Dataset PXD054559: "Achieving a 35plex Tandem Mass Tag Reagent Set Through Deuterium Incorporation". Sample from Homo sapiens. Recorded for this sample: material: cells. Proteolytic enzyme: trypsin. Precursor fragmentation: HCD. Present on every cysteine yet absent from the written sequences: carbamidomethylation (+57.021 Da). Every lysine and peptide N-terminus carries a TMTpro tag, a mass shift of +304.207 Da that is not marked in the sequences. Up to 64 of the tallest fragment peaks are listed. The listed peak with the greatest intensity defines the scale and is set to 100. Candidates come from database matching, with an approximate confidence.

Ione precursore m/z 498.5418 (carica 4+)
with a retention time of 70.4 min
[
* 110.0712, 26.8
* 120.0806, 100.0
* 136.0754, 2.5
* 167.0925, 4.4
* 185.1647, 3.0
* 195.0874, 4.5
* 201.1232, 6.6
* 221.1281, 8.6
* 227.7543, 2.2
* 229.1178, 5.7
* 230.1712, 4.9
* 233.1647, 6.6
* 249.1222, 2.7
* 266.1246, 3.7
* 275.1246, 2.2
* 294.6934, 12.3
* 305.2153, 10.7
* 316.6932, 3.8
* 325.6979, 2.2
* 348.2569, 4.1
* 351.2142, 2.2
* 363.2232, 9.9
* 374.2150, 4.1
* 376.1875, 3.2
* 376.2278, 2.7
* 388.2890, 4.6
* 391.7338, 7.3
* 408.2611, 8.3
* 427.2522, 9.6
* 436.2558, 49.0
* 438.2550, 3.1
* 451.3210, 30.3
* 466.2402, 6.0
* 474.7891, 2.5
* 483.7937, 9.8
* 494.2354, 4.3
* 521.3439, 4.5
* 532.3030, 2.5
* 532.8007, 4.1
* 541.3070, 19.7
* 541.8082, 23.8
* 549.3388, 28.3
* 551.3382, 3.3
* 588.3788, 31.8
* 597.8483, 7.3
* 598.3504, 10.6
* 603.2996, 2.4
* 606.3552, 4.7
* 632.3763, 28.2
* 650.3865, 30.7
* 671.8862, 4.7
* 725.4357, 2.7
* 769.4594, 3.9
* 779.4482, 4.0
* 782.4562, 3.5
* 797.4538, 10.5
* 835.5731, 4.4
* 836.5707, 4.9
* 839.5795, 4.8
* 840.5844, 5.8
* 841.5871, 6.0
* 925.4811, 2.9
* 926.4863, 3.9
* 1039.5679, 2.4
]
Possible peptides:
1. MITFIDLAGHHK, 99%
PTMs: only the fixed ones; Monoisotopic mass: 1990.1319 Da; Precursor error: +3.1 ppm; Cleavages seen: 11 of 11; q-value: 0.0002; Source protein: GTP-binding protein 2 (GTPBP2, Q9BX10); Protein positions: 255-266; Species: Homo sapiens; Observed mass: 1990.138 Da; Stretches of unproven order: none
Explained peaks:
[
* 110.0712, 26.8 = imm(H)
* 120.0806, 100.0 = imm(F)
* 136.0754, 2.5 = ?
* 167.0925, 4.4 = internal GH-CO
* 185.1647, 3.0 = ?
* 195.0874, 4.5 = internal GH
* 201.1232, 6.6 = internal ID-CO
* 221.1281, 8.6 = internal TF-CO
* 227.7543, 2.2 = ?
* 229.1178, 5.7 = internal ID
* 230.1712, 4.9 = ?
* 233.1647, 6.6 = ?
* 249.1222, 2.7 = internal TF
* 266.1246, 3.7 = internal AGH
* 275.1246, 2.2 = internal HH
* 294.6934, 12.3 = y2++
* 305.2153, 10.7 = cleaved tag
* 316.6932, 3.8 = ?
* 325.6979, 2.2 = ?
* 348.2569, 4.1 = ?
* 351.2142, 2.2 = ?
* 363.2232, 9.9 = y3++
* 374.2150, 4.1 = ?
* 376.1875, 3.2 = internal FID
* 376.2278, 2.7 = ?
* 388.2890, 4.6 = ?
* 391.7338, 7.3 = y4++
* 408.2611, 8.3 = a1
* 427.2522, 9.6 = y5++
* 436.2558, 49.0 = b1
* 438.2550, 3.1 = ?
* 451.3210, 30.3 = y1
* 466.2402, 6.0 = ?
* 474.7891, 2.5 = ?
* 483.7937, 9.8 = y6++
* 494.2354, 4.3 = ?
* 521.3439, 4.5 = a2
* 532.3030, 2.5 = y7-H2O++
* 532.8007, 4.1 = ?
* 541.3070, 19.7 = y7++
* 541.8082, 23.8 = y7++ isotope
* 549.3388, 28.3 = b2
* 551.3382, 3.3 = ?
* 588.3788, 31.8 = y2
* 597.8483, 7.3 = y8++
* 598.3504, 10.6 = y8++ isotope
* 603.2996, 2.4 = ?
* 606.3552, 4.7 = ?
* 632.3763, 28.2 = b3-H2O
* 650.3865, 30.7 = b3
* 671.8862, 4.7 = ?
* 725.4357, 2.7 = y3
* 769.4594, 3.9 = a4
* 779.4482, 4.0 = b4-H2O
* 782.4562, 3.5 = y4
* 797.4538, 10.5 = b4
* 835.5731, 4.4 = ?
* 836.5707, 4.9 = ?
* 839.5795, 4.8 = ?
* 840.5844, 5.8 = ?
* 841.5871, 6.0 = ?
* 925.4811, 2.9 = ?
* 926.4863, 3.9 = ?
* 1039.5679, 2.4 = ?
]